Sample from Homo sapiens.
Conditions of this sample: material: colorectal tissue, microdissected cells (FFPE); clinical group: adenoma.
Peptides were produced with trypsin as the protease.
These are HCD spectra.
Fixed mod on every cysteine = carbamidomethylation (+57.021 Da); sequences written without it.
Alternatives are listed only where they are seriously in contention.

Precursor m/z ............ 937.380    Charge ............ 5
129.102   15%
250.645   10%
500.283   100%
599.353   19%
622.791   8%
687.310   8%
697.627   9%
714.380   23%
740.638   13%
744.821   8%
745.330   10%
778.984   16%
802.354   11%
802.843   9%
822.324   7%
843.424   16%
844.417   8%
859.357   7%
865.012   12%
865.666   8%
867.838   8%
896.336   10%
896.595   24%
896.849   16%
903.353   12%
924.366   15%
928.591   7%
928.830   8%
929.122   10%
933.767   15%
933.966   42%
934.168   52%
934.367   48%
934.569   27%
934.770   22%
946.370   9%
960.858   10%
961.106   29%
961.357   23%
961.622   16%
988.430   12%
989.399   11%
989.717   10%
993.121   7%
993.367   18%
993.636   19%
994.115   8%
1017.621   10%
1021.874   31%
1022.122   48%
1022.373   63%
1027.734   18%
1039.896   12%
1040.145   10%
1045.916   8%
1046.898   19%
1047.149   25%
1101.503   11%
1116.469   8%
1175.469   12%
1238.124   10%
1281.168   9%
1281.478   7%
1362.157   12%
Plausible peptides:
1) RKEEEEAEDKEDDEDKDEDEEDEEDKEEDEEEDVPGQAK (confidence 99%)
Mods: none | Monoisotopic mass: 4681.8555 Da | Species: Homo sapiens | Observed mass: 4681.864 Da | Order not fixed by the main ion series: R1-D9, E14-D15, K26-D29, P35-K39
Marked peaks: 129.102 -> y1-H2O, 250.645 -> y5^2, 500.283 -> y5, 599.353 -> y6, 622.791 -> b10^2, 687.310 -> b11^2, 697.627 -> b17^3, 714.380 -> y7, 740.638 -> b18^3, 744.821 -> b12^2, 778.984 -> b19^3, 802.354 -> b13^2, 843.424 -> y8, 859.357 -> y15^2, 865.012 -> b21^3, 903.353 -> b22^3, 924.366 -> b15^2, 933.767 -> parent-H2O^5, 933.966 -> parent-NH3^5, 934.168 -> parent-NH3^5+i, 934.367 -> parent-NH3^5+2i, 934.569 -> parent-NH3^5+3i, 946.370 -> b23^3, 988.430 -> b16^2, 989.399 -> b24^3, 1027.734 -> b25^3, 1045.916 -> b17^2, 1101.503 -> y10, 1116.469 -> b9, 1362.157 -> b33^3